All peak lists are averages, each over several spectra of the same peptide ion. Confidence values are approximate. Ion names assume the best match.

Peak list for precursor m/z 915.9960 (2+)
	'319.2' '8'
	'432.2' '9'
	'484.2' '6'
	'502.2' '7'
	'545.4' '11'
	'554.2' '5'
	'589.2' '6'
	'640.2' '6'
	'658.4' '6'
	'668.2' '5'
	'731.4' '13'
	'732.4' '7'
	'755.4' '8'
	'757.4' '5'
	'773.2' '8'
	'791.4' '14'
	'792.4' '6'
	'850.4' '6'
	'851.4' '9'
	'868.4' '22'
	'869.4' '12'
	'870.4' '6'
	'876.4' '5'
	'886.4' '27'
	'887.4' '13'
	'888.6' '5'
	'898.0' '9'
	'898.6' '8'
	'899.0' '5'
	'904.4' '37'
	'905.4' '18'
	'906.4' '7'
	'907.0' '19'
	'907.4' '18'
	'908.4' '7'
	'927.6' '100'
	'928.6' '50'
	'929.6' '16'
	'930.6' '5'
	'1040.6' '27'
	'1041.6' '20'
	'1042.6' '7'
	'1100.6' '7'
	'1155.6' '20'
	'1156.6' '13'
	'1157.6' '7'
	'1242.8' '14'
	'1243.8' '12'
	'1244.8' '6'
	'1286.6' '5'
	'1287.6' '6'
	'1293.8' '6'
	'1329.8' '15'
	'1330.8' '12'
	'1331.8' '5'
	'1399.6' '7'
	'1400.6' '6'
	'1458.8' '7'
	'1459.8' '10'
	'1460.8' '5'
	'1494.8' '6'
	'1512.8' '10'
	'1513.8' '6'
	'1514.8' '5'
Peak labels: 927.6 is y8; 928.6 is y8+i; 904.4 is b9; 886.4 is b9-H2O; 1040.6 is y9; 1041.6 is y9+i; 1155.6 is y10; 907.0 is precursor-H2O²⁺; 905.4 is b9+i; 1329.8 is y12; 791.4 is b8; 1242.8 is y11; 1156.6 is y10+i; 731.4 is y6; 887.4 is b9-H2O+i; 1243.8 is y11+i; 1330.8 is y12+i; 545.4 is y5; 1512.8 is b14; 432.2 is y4; 319.2 is y3; 773.2 is b8-H2O; 1399.6 is b13; 1458.8 is y13; 1100.6 is b11; 732.4 is y6+i; 502.2 is b5; 484.2 is b5-H2O; 589.2 is b6; 1513.8 is b14+i; 1494.8 is b14-H2O; 792.4 is b8+i; 1400.6 is b13+i; 658.4 is b7-H2O; 1286.6 is b12; 876.4 is a9
Peptide: STLAESSDIPVWLIATK
Conf.: confident, 99%
Not ruled out: none in contention
Modified residues: none; Formula: C83H135N19O27; Intensity explained: 72%; Cleavages seen: 10 of 16; Order not shown by the fragments: S1-A4, P10-V11, A15-K17

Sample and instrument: The analysed material came from Danio rerio. Fragmentation used: CID. Fragment m/z values are accurate only to about 0.5.